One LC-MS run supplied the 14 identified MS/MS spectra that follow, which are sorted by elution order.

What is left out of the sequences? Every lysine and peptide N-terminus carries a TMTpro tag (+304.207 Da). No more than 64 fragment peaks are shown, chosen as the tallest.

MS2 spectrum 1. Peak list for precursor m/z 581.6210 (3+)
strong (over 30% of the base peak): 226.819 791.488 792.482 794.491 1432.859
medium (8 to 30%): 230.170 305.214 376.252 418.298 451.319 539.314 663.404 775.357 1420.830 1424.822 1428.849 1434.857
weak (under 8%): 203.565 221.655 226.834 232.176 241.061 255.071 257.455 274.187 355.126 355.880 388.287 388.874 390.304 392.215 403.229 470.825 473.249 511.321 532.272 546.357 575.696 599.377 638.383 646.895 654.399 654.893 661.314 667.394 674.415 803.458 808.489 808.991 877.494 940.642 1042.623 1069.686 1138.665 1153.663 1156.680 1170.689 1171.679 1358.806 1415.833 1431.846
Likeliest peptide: AYVDSQNEEEVR
Confidence: probable
Explained intensity: 14% | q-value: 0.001
What each peak is: y2 = 274.187, y3 = 403.229, y4 = 532.272, y5 = 661.314, y6 = 775.357, b1 = 376.252, b2 = 539.314, b3 = 638.383, a2 = 511.321, tag ion = 305.214

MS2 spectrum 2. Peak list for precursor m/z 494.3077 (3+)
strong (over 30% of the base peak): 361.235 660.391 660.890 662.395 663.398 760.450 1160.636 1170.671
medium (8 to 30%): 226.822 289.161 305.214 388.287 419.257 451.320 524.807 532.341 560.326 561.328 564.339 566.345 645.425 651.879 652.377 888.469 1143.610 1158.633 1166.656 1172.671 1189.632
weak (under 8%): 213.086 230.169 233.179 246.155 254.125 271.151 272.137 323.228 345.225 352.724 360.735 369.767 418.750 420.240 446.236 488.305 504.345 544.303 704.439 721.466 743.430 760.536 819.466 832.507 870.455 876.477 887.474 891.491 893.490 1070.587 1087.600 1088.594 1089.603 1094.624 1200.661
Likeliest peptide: NLIDNRK
Confidence: probable
Explained intensity: 30% | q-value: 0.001
What each peak is: y1 = 451.320, y3 = 721.466, y3++ = 361.235, y4++ = 418.750, b1 = 419.257, b2 = 532.341, b3 = 645.425, b4 = 760.450, y3-NH3 = 704.439, y3-NH3++ = 352.724, y4-NH3 = 819.466, b4-NH3 = 743.430, a2 = 504.345, prec-H2O+++ = 488.305, tag ion = 305.214

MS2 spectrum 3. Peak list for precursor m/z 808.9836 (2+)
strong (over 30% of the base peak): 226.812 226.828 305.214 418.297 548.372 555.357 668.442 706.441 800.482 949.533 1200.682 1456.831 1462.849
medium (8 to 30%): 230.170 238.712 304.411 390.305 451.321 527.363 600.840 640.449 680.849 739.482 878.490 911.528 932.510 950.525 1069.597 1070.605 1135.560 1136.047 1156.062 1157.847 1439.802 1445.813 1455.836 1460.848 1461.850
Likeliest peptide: IHLAGDGTPK
Confidence: secure
Explained intensity: 46% | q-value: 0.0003
What each peak is: y1 = 451.321, y2 = 548.372, y4 = 706.441, y6 = 878.490, y7 = 949.533, b1 = 418.297, b2 = 555.357, b3 = 668.442, b4 = 739.482, b6 = 911.528, b8 = 1069.597, a1 = 390.305, a2 = 527.363, a3 = 640.449, tag ion = 305.214, b8 isotope = 1070.605

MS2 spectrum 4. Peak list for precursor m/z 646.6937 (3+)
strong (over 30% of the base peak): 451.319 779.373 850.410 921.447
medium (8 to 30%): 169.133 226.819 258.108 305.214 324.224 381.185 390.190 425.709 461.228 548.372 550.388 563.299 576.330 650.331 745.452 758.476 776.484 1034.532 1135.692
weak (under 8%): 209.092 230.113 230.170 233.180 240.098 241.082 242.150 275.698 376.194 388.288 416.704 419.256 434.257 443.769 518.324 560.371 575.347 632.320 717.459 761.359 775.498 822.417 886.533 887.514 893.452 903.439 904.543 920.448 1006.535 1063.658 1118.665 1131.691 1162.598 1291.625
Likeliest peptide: EESEAAIQEPVK
Confidence: secure
Explained intensity: 69% | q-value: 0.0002
What each peak is: y1 = 451.319, y2 = 550.388, y2++ = 275.698, y3++ = 324.224, y4 = 776.484, y5 = 904.543, b1 = 434.257, b2 = 563.299, b3 = 650.331, b4 = 779.373, b5 = 850.410, b6 = 921.447, b7 = 1034.532, b8 = 1162.598, b9 = 1291.625, y4-H2O = 758.476, y5-H2O = 886.533, y5-NH3 = 887.514, y5-H2O++ = 443.769, b3-H2O = 632.320, b4-H2O = 761.359, b6-H2O = 903.439, a5 = 822.417, a6 = 893.452, a7 = 1006.535, QE-CO internal = 230.113, QE-H2O internal = 240.098, IQ internal = 242.150, QE internal = 258.108, tag ion = 305.214

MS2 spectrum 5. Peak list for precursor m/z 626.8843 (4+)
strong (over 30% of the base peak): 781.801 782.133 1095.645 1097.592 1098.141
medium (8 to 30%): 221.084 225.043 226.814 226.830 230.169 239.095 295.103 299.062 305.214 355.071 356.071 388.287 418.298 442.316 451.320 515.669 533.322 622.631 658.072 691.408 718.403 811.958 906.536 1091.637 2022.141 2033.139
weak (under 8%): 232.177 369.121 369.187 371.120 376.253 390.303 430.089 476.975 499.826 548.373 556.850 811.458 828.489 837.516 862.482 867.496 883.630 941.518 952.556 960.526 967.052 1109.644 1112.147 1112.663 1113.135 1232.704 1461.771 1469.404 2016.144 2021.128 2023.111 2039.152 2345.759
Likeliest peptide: IDNALEKNDKK
Confidence: secure
Explained intensity: 26% | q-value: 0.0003
What each peak is: y1 = 451.320, y2 = 883.630, y2++ = 442.316, y3++ = 499.826, y4++ = 556.850, y5+++ = 515.669, y6++ = 837.516, y9+++ = 658.072, b1 = 418.298, b2 = 533.322, b4 = 718.403, b6 = 960.526, b9++ = 811.458, y4-NH3 = 1095.645, a1 = 390.303, prec-NH3++++ = 622.631, tag ion = 305.214, b9++ isotope = 811.958

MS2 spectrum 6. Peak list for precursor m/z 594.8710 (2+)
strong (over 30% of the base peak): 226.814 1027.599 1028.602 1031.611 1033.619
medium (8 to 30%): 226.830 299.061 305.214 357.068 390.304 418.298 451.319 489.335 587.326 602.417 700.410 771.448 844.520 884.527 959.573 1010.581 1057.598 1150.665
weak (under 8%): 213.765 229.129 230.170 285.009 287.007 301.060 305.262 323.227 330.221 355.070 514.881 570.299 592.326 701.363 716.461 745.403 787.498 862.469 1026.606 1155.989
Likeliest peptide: LAIGGAGVAR
Confidence: secure
Explained intensity: 21% | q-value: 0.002
What each peak is: y7 = 587.326, y8 = 700.410, y9 = 771.448, b1 = 418.298, b2 = 489.335, b3 = 602.417, b5 = 716.461, b6 = 787.498, b7 = 844.520, y2-NH3 = 229.129, y7-NH3 = 570.299, a1 = 390.304, tag ion = 305.214

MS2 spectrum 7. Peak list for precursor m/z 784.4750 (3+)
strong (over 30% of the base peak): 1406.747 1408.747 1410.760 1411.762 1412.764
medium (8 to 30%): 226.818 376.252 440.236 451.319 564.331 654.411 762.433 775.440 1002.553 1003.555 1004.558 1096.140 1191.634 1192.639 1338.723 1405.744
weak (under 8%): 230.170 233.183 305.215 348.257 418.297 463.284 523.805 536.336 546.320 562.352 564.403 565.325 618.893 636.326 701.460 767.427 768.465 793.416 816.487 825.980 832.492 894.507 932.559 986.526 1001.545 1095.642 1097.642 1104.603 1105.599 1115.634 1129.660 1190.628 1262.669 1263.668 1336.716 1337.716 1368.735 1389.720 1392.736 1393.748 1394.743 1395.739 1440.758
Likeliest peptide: KLGESIAIDDHIK
Confidence: probable
Explained intensity: 9% | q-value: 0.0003
What each peak is: y1 = 451.319, y2 = 564.403, y3 = 701.460, y4 = 816.487, y7 = 1115.634, b5++ = 562.352, b6++ = 618.893, b7++ = 654.411, b9++ = 768.465, b10++ = 825.980, b11++ = 894.507, tag ion = 305.215

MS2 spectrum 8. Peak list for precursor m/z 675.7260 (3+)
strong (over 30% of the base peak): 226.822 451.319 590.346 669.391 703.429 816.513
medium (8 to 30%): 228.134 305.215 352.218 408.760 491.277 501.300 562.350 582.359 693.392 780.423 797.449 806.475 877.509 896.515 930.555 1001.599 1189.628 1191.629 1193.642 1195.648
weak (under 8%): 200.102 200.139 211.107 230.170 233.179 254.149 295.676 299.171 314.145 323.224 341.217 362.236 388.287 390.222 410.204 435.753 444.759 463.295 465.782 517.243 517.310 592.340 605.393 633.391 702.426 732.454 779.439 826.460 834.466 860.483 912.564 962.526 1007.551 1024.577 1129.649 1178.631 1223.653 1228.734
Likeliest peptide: GEVLLNAQVQSMK
Confidence: secure
Explained intensity: 64% | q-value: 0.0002
What each peak is: y1 = 451.319, y2 = 582.359, y3 = 669.391, y4 = 797.449, y5 = 896.515, y6 = 1024.577, b1 = 362.236, b2 = 491.277, b3 = 590.346, b4 = 703.429, b5 = 816.513, b6 = 930.555, b7 = 1001.599, b8 = 1129.649, y4-H2O = 779.439, y4-NH3 = 780.423, y4-H2O++ = 390.222, y6-NH3 = 1007.551, a3 = 562.350, AQ internal = 200.102, LN-CO internal = 200.139, LN internal = 228.134, LNA internal = 299.171, NAQ internal = 314.145, LLN internal = 341.217, tag ion = 305.215

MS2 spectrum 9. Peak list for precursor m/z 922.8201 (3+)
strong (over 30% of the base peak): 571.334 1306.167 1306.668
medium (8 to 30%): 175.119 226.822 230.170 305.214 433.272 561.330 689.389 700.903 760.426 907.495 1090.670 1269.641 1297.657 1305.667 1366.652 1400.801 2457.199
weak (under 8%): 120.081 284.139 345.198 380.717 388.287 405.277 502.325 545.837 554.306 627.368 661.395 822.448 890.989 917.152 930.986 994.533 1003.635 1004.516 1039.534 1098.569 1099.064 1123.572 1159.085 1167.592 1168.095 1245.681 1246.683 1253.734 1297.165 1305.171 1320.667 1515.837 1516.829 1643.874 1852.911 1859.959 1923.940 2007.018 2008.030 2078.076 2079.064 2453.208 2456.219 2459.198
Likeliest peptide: QQQAFSEQDFYSKPWLR
Confidence: secure
Explained intensity: 51% | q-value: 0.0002
What each peak is: y1 = 175.119, y4 = 571.334, y5 = 1003.635, y5++ = 502.325, y6 = 1090.670, y6++ = 545.837, y7 = 1253.734, y7++ = 627.368, y8 = 1400.801, y8++ = 700.903, y9 = 1515.837, y10 = 1643.874, y10++ = 822.448, y12 = 1859.959, y13 = 2007.018, y14 = 2078.076, y14++ = 1039.534, y16++ = 1167.592, b1 = 433.272, b2 = 561.330, b3 = 689.389, b4 = 760.426, b5 = 907.495, b6 = 994.533, b7 = 1123.572, b9 = 1366.652, b13++ = 1098.569, y4-NH3 = 554.306, y16-NH3++ = 1159.085, a1 = 405.277, a3 = 661.395, prec-NH3+++ = 917.152, PW internal = 284.139, imm. F = 120.081, tag ion = 305.214, b13++ isotope = 1099.064, y16++ isotope = 1168.095, y9 isotope = 1516.829, y13 isotope = 2008.030, y14 isotope = 2079.064

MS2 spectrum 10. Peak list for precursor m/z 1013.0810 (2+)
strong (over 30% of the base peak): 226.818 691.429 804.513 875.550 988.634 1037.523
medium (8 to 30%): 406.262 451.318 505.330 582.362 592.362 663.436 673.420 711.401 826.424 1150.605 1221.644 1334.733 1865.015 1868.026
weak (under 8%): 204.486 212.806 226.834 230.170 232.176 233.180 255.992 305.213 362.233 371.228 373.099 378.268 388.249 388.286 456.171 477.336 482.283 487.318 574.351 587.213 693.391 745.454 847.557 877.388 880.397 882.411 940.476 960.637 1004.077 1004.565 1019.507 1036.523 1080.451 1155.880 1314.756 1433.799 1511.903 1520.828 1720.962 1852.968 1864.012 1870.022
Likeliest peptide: TVSVLALPNDEMK
Confidence: secure
Explained intensity: 81% | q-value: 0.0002
What each peak is: y1 = 451.318, y2 = 582.362, y3 = 711.401, y4 = 826.424, y5 = 940.476, y6 = 1037.523, y7 = 1150.605, y8 = 1221.644, y9 = 1334.733, y10 = 1433.799, y11 = 1520.828, b1 = 406.262, b2 = 505.330, b3 = 592.362, b4 = 691.429, b5 = 804.513, b6 = 875.550, b7 = 988.634, b10 = 1314.756, y3-H2O = 693.391, y6-H2O = 1019.507, b2-H2O = 487.318, b3-H2O = 574.351, b4-H2O = 673.420, a1 = 378.268, a2 = 477.336, a4 = 663.436, a6 = 847.557, a7 = 960.637, prec-H2O++ = 1004.077, prec-NH3++ = 1004.565, SVLA internal = 371.228, PNDE internal = 456.171, PNDEM internal = 587.213, tag ion = 305.213

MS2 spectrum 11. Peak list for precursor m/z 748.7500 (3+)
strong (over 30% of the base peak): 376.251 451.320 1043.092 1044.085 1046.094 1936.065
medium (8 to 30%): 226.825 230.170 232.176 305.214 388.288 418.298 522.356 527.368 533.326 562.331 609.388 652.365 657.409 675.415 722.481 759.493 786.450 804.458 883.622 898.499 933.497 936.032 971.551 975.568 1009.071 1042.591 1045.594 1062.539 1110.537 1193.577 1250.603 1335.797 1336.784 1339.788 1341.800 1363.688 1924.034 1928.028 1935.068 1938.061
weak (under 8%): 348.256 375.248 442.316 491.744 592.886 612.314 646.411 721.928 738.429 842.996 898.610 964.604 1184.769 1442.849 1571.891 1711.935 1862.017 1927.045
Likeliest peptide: M(+15.99)SLTNDQIVEALSAK
Confidence: probable
Explained intensity: 11% | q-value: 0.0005
What each peak is: y1 = 451.320, y2 = 522.356, y3 = 609.388, b3 = 652.365, b7 = 1110.537, tag ion = 305.214
Probably co-isolated: AWLEEEMGIKK, 3+, precursor 749.44. Ions: b2 = 562.331, b3 = 675.415, b4 = 804.458, y2 = 883.622, b5 = 933.497, b6 = 1062.539, y5 = 1184.769, b7 = 1193.577, b8 = 1250.603, b9 = 1363.688, y7 = 1442.849, y8 = 1571.891

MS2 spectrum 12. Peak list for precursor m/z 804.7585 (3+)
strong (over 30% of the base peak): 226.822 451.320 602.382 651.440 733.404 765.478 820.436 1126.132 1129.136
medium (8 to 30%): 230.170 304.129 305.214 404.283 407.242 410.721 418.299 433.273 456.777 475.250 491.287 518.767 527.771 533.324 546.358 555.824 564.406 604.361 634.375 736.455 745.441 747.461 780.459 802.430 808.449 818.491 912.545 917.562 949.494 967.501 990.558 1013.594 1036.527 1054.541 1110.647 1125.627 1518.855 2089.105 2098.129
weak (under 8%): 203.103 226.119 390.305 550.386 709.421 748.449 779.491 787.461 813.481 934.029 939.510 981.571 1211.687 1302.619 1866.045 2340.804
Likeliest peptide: IDAESFSM(+15.99)TPTFNSLK
Confidence: secure
Explained intensity: 51% | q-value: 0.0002
What each peak is: y1 = 451.320, y2 = 564.406, y3 = 651.440, y4 = 765.478, y5 = 912.545, y5++ = 456.777, y6 = 1013.594, y7 = 1110.647, y7++ = 555.824, y8 = 1211.687, b1 = 418.299, b2 = 533.324, b3 = 604.361, b4 = 733.404, b5 = 820.436, b6 = 967.501, b7 = 1054.541, b9 = 1302.619, y4-H2O = 747.461, y4-NH3 = 748.449, b5-H2O = 802.430, b6-H2O = 949.494, b7-H2O = 1036.527, a1 = 390.305, a6 = 939.510, tag ion = 305.214

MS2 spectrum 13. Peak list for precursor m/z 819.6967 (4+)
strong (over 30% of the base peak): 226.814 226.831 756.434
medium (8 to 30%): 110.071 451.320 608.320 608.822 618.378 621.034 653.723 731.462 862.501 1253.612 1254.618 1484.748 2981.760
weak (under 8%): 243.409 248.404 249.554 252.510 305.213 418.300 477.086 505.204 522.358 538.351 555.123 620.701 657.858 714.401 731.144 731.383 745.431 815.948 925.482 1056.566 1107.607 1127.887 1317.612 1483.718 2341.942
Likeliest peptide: IAEIMHTDVLKVPVEM(+15.99)DQEQIGR
Confidence: probable
Explained intensity: 30% | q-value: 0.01
What each peak is: y11 = 1317.612, b1 = 418.300, b3 = 618.378, b4 = 731.462, b5 = 862.501, b8++ = 608.320, b9++ = 657.858, b10++ = 714.401, b11+++ = 620.701, b12+++ = 653.723, y11-CH4SO = 1253.612, imm. H = 110.071, tag ion = 305.213, b8++ isotope = 608.822, b11+++ isotope = 621.034, y11-CH4SO isotope = 1254.618

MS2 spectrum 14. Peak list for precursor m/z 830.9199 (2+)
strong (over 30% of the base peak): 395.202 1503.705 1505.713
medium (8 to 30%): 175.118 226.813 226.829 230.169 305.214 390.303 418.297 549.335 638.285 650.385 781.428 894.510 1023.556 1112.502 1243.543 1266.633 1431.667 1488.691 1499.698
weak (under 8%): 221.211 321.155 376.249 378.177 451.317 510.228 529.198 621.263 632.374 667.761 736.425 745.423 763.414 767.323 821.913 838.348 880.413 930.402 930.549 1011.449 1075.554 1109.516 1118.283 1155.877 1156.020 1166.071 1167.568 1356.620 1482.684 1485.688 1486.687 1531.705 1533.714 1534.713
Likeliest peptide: LMTMLEQDGYR
Confidence: secure
Explained intensity: 47% | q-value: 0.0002
What each peak is: y1 = 175.118, y3 = 395.202, y4 = 510.228, y5 = 638.285, y6 = 767.323, y7 = 880.413, y8 = 1011.449, y9 = 1112.502, y10 = 1243.543, b1 = 418.297, b2 = 549.335, b3 = 650.385, b4 = 781.428, b5 = 894.510, b6 = 1023.556, b8 = 1266.633, y2-NH3 = 321.155, y3-NH3 = 378.177, y5-NH3 = 621.263, b3-H2O = 632.374, b4-H2O = 763.414, a1 = 390.303, prec-H2O++ = 821.913, tag ion = 305.214

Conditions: Origin (species): Bdellovibrio bacteriovorus HD100. Sample conditions: strain: HD100 and K-12 MG1655; material: cell pellet; genotype: wild type; medium: Ca/HEPES buffer. Protein digestion was performed with trypsin. Source instrument: Orbitrap Fusion Lumos.